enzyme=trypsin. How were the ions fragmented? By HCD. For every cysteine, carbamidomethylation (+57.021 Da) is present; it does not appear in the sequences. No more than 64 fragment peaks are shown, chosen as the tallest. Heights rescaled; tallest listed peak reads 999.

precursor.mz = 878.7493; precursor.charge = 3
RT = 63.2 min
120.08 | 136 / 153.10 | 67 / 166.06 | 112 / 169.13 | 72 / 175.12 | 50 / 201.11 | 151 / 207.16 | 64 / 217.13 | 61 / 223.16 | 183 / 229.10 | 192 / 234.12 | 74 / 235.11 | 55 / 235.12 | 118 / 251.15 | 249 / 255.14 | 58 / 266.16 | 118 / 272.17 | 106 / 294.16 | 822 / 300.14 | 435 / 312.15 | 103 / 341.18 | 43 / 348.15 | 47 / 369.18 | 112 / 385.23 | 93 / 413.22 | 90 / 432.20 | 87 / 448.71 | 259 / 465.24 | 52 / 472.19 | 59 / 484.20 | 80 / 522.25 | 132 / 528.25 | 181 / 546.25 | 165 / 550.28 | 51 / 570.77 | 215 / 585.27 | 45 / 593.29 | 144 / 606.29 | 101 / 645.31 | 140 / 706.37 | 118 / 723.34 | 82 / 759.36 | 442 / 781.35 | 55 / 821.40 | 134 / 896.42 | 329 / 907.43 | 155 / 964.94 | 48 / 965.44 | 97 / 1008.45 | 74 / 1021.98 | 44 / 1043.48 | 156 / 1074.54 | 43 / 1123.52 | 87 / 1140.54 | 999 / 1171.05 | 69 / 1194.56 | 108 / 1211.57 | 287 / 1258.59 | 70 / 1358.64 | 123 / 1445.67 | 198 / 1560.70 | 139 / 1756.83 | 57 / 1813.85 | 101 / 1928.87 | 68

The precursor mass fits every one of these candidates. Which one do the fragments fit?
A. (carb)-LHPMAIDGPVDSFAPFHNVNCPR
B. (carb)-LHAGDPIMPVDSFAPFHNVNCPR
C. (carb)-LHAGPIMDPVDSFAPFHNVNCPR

Answer: A
b and y ions matched: 29 for A, 22 for B and 22 for C.

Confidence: firm
Fragment ions:
- 120.08: imm(F)
- 175.12: y1
- 201.11: internal-PM-CO
- 229.10: internal-PM
- 235.11: internal-SF
- 235.12: internal-HP
- 255.14: y2-NH3
- 266.16: a2
- 272.17: y2
- 294.16: b2
- 300.14: internal-PMA
- 312.15: internal-PVD
- 369.18: internal-DGPV
- 413.22: internal-PMAI
- 432.20: y3
- 448.71: y7++
- 522.25: b4
- 528.25: internal-PMAID
- 546.25: y4
- 570.77: y9++
- 585.27: internal-PMAIDG
- 593.29: b5
- 606.29: y10++
- 645.31: y5
- 706.37: b6
- 723.34: y12++
- 759.36: y6
- 821.40: b7
- 896.42: y7
- 907.43: y16++
- 964.94: y17++
- 965.44: y17++ iso1
- 1043.48: y8
- 1074.54: b10
- 1123.52: y9-NH3
- 1140.54: y9
- 1171.05: y21++
- 1194.56: y10-NH3
- 1211.57: y10
- 1258.59: b12-H2O
- 1358.64: y11
- 1445.67: y12
- 1560.70: y13
- 1756.83: y15
- 1813.85: y16
- 1928.87: y17